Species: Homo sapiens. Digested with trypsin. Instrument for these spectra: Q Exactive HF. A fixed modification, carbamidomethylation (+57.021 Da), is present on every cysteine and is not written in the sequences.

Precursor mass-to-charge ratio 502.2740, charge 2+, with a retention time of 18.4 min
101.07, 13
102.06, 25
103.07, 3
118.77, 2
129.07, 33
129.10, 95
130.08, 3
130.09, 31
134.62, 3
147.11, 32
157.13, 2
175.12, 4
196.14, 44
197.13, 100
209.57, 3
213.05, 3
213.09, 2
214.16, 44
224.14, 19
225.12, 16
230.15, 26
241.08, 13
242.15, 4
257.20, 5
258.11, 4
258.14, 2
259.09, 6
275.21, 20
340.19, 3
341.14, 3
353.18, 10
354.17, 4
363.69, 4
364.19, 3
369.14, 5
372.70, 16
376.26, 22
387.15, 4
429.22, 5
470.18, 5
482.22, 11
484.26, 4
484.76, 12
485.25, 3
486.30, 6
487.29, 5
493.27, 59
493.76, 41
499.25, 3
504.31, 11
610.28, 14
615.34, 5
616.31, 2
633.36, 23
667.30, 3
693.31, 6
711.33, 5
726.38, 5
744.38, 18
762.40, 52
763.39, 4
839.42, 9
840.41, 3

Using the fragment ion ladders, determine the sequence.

Neutral mass 1002.533 Da (precursor m/z 502.2740, 2+).

With water plus a proton (19.018) as the starting point, the y ladder from the C-terminus reads:
y1 147.11: +128.09 = K
y2 275.21: +128.10 = K
y3 376.26: +101.05 = T
y4 504.31: +128.05 = Q
y5 633.36: +129.05 = E
y6 762.40: +129.04 = E
Subtracting the last y ion from MH+: 241.14 = a gap, perhaps L/I + Q

So far the sequence reads [gap 241.14]EEQTKK, with masses in place of the unread parts.

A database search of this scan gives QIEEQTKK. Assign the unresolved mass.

241.14 = QI (calculated 241.143)
Its calculated mass is 1002.535 Da, and the precursor gives 1002.533.

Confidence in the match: 0.99
Annotated peaks: 101.07 a1, 102.06 immonium E, 129.10 y1-H2O, 130.09 y1-NH3, 147.11 y1, 214.16 a2, 224.14 b2-H2O, 225.12 b2-NH3, 230.15 int TK, 241.08 int EE-H2O, 242.15 b2, 257.20 y2-H2O, 258.11 int EQ, 259.09 int EE, 275.21 y2, 353.18 b3-H2O, 354.17 b3-NH3, 369.14 int EEQ-H2O, 372.70 y6-H2O++, 376.26 y3, 387.15 int EEQ, 429.22 b7++, 482.22 b4-H2O, 486.30 y4-H2O, 487.29 y4-NH3, 493.27 precursor-H2O++, 493.76 precursor-NH3++, 504.31 y4, 610.28 b5-H2O, 615.34 y5-H2O, 633.36 y5, 711.33 b6-H2O, 744.38 y6-H2O, 762.40 y6, 839.42 b7-H2O, 840.41 b7-NH3